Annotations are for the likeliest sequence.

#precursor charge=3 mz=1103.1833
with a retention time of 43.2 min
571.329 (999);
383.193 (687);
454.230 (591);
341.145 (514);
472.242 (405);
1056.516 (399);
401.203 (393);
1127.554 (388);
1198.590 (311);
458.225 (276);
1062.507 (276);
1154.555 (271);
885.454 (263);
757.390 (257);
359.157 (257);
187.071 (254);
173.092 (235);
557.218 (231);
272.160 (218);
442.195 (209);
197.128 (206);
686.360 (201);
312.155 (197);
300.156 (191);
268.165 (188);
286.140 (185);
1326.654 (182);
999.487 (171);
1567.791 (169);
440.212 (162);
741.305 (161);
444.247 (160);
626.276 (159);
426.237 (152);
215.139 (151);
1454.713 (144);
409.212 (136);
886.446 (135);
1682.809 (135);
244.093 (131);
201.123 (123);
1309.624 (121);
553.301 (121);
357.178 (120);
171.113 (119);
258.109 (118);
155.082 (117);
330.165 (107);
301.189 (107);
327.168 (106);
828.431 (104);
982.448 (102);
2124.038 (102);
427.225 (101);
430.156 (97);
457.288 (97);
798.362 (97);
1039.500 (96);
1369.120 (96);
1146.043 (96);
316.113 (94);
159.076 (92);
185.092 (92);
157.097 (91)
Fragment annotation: 301.189 (y3 +GPK), 457.288 (y4 +R), 571.329 (y5 +N), 686.360 (y6 +D), 757.390 (y7 +A), 828.431 (y8 +A), 885.454 (y9 +G), 999.487 (y10 +N), 1056.516 (y11 +G), 1127.554 (y12 +A), 1198.590 (y13 +A), 1326.654 (y14 +Q), 1454.713 (y15 +Q), 1567.791 (y16 +L), 1682.809 (y17 +D), 1062.507 (y21++), 1154.555 (y23++ +PS), 1369.120 (y27++), 187.071 (b2 +AD), 300.156 (b3 +I), 401.203 (b4 +T), 472.242 (b5 +A), 1039.500 (y11-NH3), 1309.624 (y14-NH3), 1146.043 (y23-NH3++), 383.193 (b4-H2O), 454.230 (b5-H2O), 553.301 (b6-H2O), 982.448 (b10-H2O), 159.076 (a2), 272.160 (a3), 444.247 (a5), 155.082 (int(GP)), 157.097 (int(VG)), 171.113 (int(AV)), 173.092 (int(TA)), 185.092 (int(PS)), 197.128 (int(IT-H2O)), 215.139 (int(IT)), 244.093 (int(EN)), 258.109 (int(AAD)), 286.140 (int(VGE)), 312.155 (int(DIT-H2O)), 316.113 (int(GEE)), 327.168 (int(PTQ)), 330.165 (int(DIT)), 341.145 (int(ENP)), 357.178 (int(DLQ)), 430.156 (int(GEEN)), 442.195 (int(PTQD)), 557.218 (int(PTQDD)), 626.276 (int(PSPTQD))
Possible peptides:
- ADITAVGEENPSPTQDDLQQAAGNGAADNRGPK	0.99
PTMs: none
Precursor error: -2.1 ppm
Backbone bonds with an ion: 22 of 32
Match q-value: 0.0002
Measured neutral mass: 3306.528 Da
Order not shown by the fragments: A1-D2, G7-N10, P11-S12, P13-D16, G31-K33

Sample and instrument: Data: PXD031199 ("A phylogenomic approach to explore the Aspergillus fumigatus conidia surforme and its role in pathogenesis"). Sample details: material: conidial surface peptides (trypsin shaving); medium: potato dextrose agar. Protease used: trypsin. Tandem mass spectra were obtained on Q Exactive HF.